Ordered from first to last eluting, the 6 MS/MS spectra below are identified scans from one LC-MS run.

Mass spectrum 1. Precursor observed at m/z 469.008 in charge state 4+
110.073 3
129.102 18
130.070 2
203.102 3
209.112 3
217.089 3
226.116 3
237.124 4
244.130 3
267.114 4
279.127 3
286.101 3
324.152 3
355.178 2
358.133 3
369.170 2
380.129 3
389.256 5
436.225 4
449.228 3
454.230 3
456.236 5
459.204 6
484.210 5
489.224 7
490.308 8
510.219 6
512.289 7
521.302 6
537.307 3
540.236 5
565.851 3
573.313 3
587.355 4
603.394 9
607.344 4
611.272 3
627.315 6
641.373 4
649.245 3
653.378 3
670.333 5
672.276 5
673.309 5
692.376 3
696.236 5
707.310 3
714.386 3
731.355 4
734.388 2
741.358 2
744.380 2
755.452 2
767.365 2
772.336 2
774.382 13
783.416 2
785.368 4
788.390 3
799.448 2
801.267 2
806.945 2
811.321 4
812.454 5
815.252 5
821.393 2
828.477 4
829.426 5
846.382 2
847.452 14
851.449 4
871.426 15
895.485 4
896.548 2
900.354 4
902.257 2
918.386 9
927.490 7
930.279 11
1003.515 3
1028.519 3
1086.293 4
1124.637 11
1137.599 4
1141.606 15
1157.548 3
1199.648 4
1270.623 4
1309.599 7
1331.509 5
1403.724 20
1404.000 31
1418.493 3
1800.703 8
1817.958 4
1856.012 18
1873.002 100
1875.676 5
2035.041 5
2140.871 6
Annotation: 226.116 = b2-H2O, 244.130 = b2, 355.178 = b3-H2O, 389.256 = y3, 484.210 = b4-NH3, 490.308 = y4, 537.307 = y9++, 565.851 = y10++, 603.394 = y5, 627.315 = b11-NH3++, 692.376 = b12++, 734.388 = b13-NH3++, 806.945 = b14++, 829.426 = y7-H2O, 847.452 = y7, 895.485 = b8-H2O, 1141.606 = b10, 1270.623 = b11
Potential peptides:
* KDEQNKGLIDEITKKN (prob. 0.99)
Formula: C79H137N23O29
Cleavages seen: 9 of 15
Neutral mass: 1872.003 Da

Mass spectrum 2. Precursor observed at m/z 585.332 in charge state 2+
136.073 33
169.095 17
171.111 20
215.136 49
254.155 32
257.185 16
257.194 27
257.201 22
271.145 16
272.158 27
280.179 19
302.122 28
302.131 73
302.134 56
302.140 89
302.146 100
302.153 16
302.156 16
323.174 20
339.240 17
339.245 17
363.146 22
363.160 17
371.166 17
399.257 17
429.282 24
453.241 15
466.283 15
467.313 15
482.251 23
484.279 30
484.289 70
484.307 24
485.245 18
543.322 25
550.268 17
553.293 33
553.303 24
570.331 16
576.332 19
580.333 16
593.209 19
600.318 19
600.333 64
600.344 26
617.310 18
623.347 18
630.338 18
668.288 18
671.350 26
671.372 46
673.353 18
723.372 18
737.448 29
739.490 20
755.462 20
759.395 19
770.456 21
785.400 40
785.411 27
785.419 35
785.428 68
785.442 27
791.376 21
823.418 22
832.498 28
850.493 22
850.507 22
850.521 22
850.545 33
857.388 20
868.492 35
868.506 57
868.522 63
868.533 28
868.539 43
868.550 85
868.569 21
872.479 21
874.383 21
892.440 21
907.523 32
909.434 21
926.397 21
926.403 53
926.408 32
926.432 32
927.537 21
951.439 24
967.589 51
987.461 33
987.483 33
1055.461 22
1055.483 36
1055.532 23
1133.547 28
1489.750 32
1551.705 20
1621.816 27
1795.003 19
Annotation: 171.111 = b2, 254.155 = b3-H2O, 272.158 = b3, 302.134 = y3, 482.251 = b5-NH3, 553.303 = b6-NH3, 570.331 = b6, 576.332 = precursor-H2O++, 600.333 = y6, 623.347 = b7-H2O, 671.372 = y7, 785.419 = y8, 850.521 = b9-H2O, 868.522 = b9
Potential peptides:
* IGTLNAAKVPAD (prob. 0.99)
Formula: C51H88N14O17
Cleavages seen: 6 of 11
Neutral mass: 1168.649 Da

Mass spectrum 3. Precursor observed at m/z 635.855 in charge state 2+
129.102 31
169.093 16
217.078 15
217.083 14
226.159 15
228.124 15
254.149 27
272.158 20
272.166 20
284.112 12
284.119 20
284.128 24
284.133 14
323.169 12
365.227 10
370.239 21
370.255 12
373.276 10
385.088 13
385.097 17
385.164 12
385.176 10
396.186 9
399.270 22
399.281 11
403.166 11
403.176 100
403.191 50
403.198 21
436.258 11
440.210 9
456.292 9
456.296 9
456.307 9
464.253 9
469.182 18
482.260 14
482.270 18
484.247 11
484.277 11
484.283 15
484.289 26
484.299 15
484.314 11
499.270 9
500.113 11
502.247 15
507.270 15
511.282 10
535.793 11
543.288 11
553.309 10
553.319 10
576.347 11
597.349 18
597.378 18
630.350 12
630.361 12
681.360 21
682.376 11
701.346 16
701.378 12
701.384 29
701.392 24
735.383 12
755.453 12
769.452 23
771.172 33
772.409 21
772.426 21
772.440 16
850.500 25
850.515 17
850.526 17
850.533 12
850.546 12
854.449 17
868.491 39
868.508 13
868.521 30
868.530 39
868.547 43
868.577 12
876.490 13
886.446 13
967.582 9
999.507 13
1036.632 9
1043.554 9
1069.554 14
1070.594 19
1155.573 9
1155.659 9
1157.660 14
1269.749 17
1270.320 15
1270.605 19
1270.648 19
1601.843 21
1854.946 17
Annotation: 217.083 = y2-H2O, 254.149 = b3-H2O, 272.158 = b3, 284.119 = int PAD, 370.239 = int AAKV, 385.176 = y4-H2O, 403.176 = y4, 482.260 = b5-NH3, 484.247 = y5-H2O, 499.270 = b5, 502.247 = y5, 553.309 = b6-NH3, 576.347 = b12++, 630.350 = y6, 701.384 = y7, 769.452 = b8, 772.426 = y8, 850.515 = b9-H2O, 868.521 = b9, 886.446 = y9, 999.507 = y10, 1036.632 = b11, 1157.660 = y12
Potential peptides:
* IGTLNAAKVPADT (prob. 0.99)
Formula: C55H95N15O19
Cleavages seen: 10 of 12
Neutral mass: 1269.695 Da

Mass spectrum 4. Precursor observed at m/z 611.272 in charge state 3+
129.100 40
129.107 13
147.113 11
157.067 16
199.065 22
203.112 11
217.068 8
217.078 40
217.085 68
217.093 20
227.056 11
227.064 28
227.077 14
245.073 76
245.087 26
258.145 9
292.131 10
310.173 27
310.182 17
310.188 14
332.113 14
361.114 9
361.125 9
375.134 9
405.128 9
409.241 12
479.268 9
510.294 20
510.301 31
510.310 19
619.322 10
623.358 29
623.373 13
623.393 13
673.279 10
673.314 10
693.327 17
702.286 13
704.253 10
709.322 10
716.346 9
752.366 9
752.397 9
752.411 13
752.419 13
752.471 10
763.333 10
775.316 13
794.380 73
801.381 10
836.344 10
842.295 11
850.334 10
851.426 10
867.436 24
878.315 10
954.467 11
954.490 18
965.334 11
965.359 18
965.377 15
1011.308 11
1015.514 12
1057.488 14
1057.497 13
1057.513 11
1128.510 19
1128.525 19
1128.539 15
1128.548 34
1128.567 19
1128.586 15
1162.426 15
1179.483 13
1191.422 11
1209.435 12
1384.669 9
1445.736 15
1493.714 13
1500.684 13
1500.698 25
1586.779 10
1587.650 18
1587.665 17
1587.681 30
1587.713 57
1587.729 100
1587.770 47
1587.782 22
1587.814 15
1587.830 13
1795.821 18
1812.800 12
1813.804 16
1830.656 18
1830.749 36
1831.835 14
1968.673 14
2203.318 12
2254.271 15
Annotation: 129.100 = y1-H2O, 147.113 = y1, 217.085 = a2, 227.064 = b2-H2O, 245.073 = b2, 310.173 = y2, 332.113 = b3, 409.241 = y3, 510.294 = y4, 623.373 = y5, 693.327 = y12++, 704.253 = b6, 752.419 = y6, 775.316 = b7, 794.380 = y14++, 850.334 = a8, 867.436 = y7, 878.315 = b8, 954.467 = y8, 965.359 = b9, 1057.488 = y9, 1128.525 = y10, 1191.422 = b11-H2O, 1209.435 = b11, 1500.684 = y13, 1587.713 = y14
Potential peptides:
* DESDEKACSDELTVYK (prob. 0.99)
Formula: C75H118N18O33S
Cleavages seen: 13 of 15
Neutral mass: 1830.794 Da

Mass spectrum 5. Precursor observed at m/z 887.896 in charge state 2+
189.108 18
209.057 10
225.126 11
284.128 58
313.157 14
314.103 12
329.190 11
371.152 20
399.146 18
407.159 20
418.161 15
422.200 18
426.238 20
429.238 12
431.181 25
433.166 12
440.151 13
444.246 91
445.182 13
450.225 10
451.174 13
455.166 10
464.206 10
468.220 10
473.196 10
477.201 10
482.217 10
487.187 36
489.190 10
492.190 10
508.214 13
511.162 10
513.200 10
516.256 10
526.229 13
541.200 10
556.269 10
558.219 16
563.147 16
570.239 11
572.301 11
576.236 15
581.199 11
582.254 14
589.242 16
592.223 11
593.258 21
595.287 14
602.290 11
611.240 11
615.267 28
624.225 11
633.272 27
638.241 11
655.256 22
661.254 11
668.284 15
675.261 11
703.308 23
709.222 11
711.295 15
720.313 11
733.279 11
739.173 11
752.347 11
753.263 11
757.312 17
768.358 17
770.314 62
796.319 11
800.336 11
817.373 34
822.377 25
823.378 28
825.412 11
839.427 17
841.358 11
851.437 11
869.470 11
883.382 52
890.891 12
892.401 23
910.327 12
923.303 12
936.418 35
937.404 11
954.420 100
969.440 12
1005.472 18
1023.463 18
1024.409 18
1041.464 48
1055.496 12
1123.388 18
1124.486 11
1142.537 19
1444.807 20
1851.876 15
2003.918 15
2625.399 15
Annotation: 284.128 = b3, 371.152 = a4, 399.146 = b4, 418.161 = int STND, 487.187 = int DQNE, 526.229 = int PADQN, 615.267 = y6-H2O, 624.225 = b6-NH3, 633.272 = y6, 753.263 = b7-NH3, 770.314 = b7, 883.382 = b8, 892.401 = y9, 936.418 = b9-H2O, 937.404 = b9-NH3, 954.420 = b9, 1005.472 = y10, 1023.463 = b10-H2O, 1024.409 = b10-NH3, 1041.464 = b10, 1124.486 = b11-H2O, 1142.537 = b11
Potential peptides:
* DPADQNELASTNDSQLG (prob. 0.90)
Formula: C70H111N21O33
Cleavages seen: 7 of 16
Neutral mass: 1773.777 Da

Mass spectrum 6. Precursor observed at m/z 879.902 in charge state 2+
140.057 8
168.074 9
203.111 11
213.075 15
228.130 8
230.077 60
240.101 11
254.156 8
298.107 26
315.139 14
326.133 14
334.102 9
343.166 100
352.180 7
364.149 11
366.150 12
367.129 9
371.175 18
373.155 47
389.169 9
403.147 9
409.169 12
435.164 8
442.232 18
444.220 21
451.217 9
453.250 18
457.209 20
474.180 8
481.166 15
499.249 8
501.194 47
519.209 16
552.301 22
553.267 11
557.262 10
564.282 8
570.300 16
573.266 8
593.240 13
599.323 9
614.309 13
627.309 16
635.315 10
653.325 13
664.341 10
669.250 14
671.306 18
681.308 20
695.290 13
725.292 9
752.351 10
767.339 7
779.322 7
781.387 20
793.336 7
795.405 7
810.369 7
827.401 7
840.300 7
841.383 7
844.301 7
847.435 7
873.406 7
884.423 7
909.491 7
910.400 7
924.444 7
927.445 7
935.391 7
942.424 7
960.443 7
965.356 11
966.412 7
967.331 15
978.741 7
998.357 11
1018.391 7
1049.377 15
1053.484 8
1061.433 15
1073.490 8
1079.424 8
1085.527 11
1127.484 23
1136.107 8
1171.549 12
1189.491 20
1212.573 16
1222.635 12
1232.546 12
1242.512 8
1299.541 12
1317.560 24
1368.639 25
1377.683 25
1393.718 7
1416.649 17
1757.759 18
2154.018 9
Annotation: 230.077 = b2, 326.133 = b3-NH3, 343.166 = b3, 442.232 = b4, 501.194 = y5-H2O, 519.209 = y5, 553.267 = b5-NH3, 570.300 = b5, 599.323 = a6, 627.309 = b6, 671.306 = y7-H2O, 681.308 = b7-NH3, 810.369 = b8-NH3, 827.401 = b8, 942.424 = b9, 1053.484 = b10-NH3, 1061.433 = y10, 1127.484 = b11, 1189.491 = y12, 1299.541 = y13-H2O, 1317.560 = y13, 1368.639 = b13, 1416.649 = y14
Potential peptides:
* NDIVQGAEDQGIQGEEG (prob. 0.99)
Formula: C70H111N21O32
Cleavages seen: 11 of 16
Neutral mass: 1757.789 Da

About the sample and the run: The origin of the sample is Homo sapiens. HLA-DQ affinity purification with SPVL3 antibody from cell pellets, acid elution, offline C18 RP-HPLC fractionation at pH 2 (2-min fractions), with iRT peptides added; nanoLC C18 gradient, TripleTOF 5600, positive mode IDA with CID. The sample: run type: fraction series; strain: IHW09063; material: HLA-homozygous B lymphoblastoid cells; medium: RPMI with 15% fetal bovine serum and sodium pyruvate; extract: HLA-DQ-bound peptides (SPVL3 antibody affinity eluate); fraction: RP-HPLC fraction 18. The peptides went into the measurement without being digested by a protease. Measured on TripleTOF 5600.